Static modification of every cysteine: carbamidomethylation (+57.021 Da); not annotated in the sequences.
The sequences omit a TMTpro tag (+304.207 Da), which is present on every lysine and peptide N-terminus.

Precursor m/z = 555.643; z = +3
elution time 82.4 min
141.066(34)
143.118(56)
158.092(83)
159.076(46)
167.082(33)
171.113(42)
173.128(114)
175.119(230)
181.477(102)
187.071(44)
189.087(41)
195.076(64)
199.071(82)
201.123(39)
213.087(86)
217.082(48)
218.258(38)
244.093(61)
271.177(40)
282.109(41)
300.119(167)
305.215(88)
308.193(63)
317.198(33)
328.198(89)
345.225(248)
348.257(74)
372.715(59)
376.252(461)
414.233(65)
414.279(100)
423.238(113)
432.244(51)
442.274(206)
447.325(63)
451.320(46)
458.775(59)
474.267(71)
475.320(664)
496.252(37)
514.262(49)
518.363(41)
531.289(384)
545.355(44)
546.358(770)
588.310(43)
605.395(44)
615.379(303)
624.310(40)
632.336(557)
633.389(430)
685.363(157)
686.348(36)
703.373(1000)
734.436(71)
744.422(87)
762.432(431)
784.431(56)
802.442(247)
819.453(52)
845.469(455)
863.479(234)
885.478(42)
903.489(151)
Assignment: AVASETVATGEGLR
How sure: 99%
Runners-up: none close
Modifications: only the fixed ones
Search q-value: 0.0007
Specificity: one end was not made by the enzyme
Annotated peaks:
141.066(34) (int AS-H2O)
143.118(56) (int VA-CO)
158.092(83) (y1-NH3+)
159.076(46) (int AS)
167.082(33) (?)
171.113(42) (int VA)
173.128(114) (int TV-CO)
175.119(230) (y1+)
181.477(102) (?)
187.071(44) (int GE)
189.087(41) (int SE-CO)
195.076(64) (?)
199.071(82) (int SE-H2O)
201.123(39) (int TV)
213.087(86) (?)
217.082(48) (int SE)
218.258(38) (?)
244.093(61) (int GEG)
271.177(40) (y2-NH3+)
282.109(41) (?)
300.119(167) (?)
305.215(88) (whole tag)
308.193(63) (?)
317.198(33) (?)
328.198(89) (y3-NH3+)
345.225(248) (y3+)
348.257(74) (a1+)
372.715(59) (?)
376.252(461) (b1+)
414.233(65) (?)
414.279(100) (?)
423.238(113) (?)
432.244(51) (?)
442.274(206) (?)
447.325(63) (a2+)
451.320(46) (?)
458.775(59) (?)
474.267(71) (y4+)
475.320(664) (b2+)
496.252(37) (?)
514.262(49) (y5-NH3+)
518.363(41) (a3+)
531.289(384) (y5+)
545.355(44) (?)
546.358(770) (b3+)
588.310(43) (?)
605.395(44) (a4+)
615.379(303) (b4-H2O+)
624.310(40) (?)
632.336(557) (y6+)
633.389(430) (b4+)
685.363(157) (y7-H2O+)
686.348(36) (y7-NH3+)
703.373(1000) (y7+)
734.436(71) (a5+)
744.422(87) (b5-H2O+)
762.432(431) (b5+)
784.431(56) (y8-H2O+)
802.442(247) (y8+)
819.453(52) (?)
845.469(455) (b6-H2O+)
863.479(234) (b6+)
885.478(42) (y9-H2O+)
903.489(151) (y9+)

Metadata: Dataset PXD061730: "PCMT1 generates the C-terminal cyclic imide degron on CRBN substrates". Species listed for the study: Homo sapiens and Mus musculus. Conditions of this sample: run type: fraction series; material: hippocampus; tmt channels: wild type and Crbn knockout mice (4 each); fraction: 14. Proteins were cut into peptides with trypsin. Fragmentation was carried out by HCD, with Orbitrap Eclipse as the instrument.